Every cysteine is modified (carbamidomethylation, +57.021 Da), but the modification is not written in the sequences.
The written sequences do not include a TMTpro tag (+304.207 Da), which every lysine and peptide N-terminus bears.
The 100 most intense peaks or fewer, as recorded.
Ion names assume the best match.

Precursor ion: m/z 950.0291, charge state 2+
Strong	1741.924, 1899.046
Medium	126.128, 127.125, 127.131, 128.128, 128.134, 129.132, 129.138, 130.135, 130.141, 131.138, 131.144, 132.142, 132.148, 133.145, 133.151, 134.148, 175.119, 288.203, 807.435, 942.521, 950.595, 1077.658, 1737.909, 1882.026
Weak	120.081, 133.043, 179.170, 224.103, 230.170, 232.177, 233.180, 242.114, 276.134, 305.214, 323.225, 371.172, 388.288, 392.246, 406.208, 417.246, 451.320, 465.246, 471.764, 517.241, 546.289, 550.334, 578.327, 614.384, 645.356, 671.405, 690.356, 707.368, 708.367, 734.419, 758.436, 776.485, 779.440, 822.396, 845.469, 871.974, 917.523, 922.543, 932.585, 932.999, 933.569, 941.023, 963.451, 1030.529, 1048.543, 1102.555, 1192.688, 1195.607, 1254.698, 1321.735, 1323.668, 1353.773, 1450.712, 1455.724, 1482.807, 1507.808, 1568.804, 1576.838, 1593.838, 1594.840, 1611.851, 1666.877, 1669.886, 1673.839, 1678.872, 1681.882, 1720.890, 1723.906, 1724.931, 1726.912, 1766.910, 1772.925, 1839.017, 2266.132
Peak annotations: 1899.046 [p], 134.148 [reporter], 132.148 [reporter], 133.151 [reporter], 131.138 [reporter], 130.141 [reporter], 133.145 [reporter], 1077.658 [y6], 131.144 [reporter], 132.142 [reporter], 128.128 [reporter], 129.132 [reporter], 127.125 [reporter], 128.134 [reporter], 129.138 [reporter], 127.131 [reporter], 130.135 [reporter], 126.128 [reporter], 288.203 [y2], 175.119 [y1], 822.396 [b4], 1611.851 [b8], 1192.688 [y7], 1507.808 [y9], 941.023 [p-H2O++], 392.246 [b1], 417.246 [y3], 305.214 [cleaved tag], 1594.840 [b8-H2O M+1], 578.327 [b2], 1254.698 [b5], 1724.931 [b9], 707.368 [b3], 1593.838 [b8-H2O], 1482.807 [b7], 546.289 [y4], 645.356 [y5], 1321.735 [y8], 1353.773 [b6], 550.334 [a2]
Proposed peptides:
1) SWEDKVEELR (very strong, 99%)
Elemental formula: C72[13C]14H137N17[15N]4O26
Calculated mass: 1898.0395 Da
Mass error: +2.2 ppm
Explained intensity: 67%
Cleavages seen: 9 of 9
From protein: Hsp90 co-chaperone Cdc37 (CDC37, A0A9F2QZ59)
Protein positions: 99-108

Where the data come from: Sample: Python bivittatus. Conditions of this sample: material: heart ventricle tissue; mixed: pooled feeding timepoints (TMT multiplex). Digestion enzyme: trypsin. The peptides were measured on Q Exactive HF-X. These are deconvoluted peaks, so an ion of higher charge, the precursor included, can appear at its 1+ m/z.